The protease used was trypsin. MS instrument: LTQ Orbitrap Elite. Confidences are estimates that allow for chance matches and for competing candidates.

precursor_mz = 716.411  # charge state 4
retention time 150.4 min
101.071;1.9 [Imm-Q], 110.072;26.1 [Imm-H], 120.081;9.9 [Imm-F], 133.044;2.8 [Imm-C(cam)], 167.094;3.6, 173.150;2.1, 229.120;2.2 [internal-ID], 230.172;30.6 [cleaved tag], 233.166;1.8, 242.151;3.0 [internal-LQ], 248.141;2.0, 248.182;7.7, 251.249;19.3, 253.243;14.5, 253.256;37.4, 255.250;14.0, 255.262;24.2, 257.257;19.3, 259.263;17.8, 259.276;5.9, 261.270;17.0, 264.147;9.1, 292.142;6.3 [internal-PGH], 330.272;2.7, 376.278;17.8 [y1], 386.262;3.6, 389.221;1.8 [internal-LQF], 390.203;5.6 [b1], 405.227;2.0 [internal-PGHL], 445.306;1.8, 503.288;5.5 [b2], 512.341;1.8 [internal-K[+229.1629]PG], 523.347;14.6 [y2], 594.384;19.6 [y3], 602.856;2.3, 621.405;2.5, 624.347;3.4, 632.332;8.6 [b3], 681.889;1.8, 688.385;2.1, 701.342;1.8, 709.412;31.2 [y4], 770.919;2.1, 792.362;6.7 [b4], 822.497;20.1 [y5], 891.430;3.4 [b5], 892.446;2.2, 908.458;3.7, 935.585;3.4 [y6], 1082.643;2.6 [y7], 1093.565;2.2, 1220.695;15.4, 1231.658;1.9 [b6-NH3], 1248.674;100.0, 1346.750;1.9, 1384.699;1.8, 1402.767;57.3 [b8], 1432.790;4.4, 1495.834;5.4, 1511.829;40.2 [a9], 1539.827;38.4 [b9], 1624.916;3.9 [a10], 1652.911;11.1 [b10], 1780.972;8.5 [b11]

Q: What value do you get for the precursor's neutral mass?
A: Evaluating 4 × (m/z − 1.00728) gives 2861.615 Da.

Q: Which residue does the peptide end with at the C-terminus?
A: Lysine (K).

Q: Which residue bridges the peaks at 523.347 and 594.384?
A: The two peaks differ by 71.037; this matches alanine (A), residue mass 71.037.

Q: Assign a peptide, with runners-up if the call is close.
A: [+229.1629]-C[+57.0215]IEC[+57.0215]VK[+229.1629]PGHLQFIIDAFK[+229.1629] [confident]

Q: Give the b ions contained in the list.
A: b1, b2, b3, b4, b5, b8, b9, b10 and b11.

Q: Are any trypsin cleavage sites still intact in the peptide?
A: Count: 0.